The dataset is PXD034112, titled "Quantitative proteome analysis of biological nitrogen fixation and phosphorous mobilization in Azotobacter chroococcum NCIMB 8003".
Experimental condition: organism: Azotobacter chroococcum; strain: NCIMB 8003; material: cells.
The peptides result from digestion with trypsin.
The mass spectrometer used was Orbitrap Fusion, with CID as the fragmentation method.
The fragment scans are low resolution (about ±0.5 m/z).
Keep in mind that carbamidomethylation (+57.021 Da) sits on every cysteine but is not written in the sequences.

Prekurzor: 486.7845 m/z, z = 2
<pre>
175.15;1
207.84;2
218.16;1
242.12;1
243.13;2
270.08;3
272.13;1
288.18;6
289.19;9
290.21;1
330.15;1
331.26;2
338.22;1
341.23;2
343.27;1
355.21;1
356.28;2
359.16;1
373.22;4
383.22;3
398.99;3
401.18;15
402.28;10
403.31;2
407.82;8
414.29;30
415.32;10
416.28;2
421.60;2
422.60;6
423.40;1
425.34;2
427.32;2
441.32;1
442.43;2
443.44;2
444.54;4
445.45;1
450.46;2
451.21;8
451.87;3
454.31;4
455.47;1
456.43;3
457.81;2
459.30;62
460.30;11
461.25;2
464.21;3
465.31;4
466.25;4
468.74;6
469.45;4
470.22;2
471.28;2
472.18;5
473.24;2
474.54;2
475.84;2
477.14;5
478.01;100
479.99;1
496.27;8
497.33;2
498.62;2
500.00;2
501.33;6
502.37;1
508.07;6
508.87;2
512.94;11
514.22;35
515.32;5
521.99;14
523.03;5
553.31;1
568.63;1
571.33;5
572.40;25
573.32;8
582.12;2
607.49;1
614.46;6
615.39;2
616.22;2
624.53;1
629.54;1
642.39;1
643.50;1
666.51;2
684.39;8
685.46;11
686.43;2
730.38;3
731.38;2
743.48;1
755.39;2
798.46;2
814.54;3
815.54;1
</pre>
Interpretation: ASELLGLNR (confident)
Mods: none
Chemical formula: C41H73N13O14
Theoretical neutral mass: 971.5400 Da
Measured neutral mass: 971.554 Da
Order not shown by the fragments: N8-R9
Peaks accounted for:
y2: 289.19
y3: 402.28
y4: 459.30
y5: 572.40
y6: 685.46
y7: 814.54
y7²⁺: 407.82
y8²⁺: 451.21
b3: 288.18
b4: 401.18
b5: 514.22
b6: 571.33
b7: 684.39
b3-H2O: 270.08
b4-H2O: 383.22
b5-H2O: 496.27
a4: 373.22
prec-H2O²⁺: 478.01
y3 M+1: 403.31
y4 M+1: 460.30
b5-H2O M+1: 497.33
b5 M+1: 515.32
y5 M+1: 573.32
y6 M+1: 686.43
y7 M+1: 815.54